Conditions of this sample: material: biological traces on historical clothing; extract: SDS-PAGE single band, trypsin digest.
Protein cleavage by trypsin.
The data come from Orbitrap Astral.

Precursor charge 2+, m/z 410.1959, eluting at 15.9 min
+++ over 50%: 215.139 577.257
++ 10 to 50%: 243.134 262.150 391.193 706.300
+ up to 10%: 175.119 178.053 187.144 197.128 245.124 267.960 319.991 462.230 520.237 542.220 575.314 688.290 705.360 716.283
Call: LEEGESR (0.95)
PTMs: none | Molecular formula: C32H54N10O15 | Error: +0.3 ppm | Precursor neutral mass: 818.377 Da
Peak identities: 175.119 y1, 215.139 a2, 243.134 b2, 245.124 y2-NH3, 262.150 y2, 391.193 y3, 577.257 y5, 688.290 y6-H2O, 706.300 y6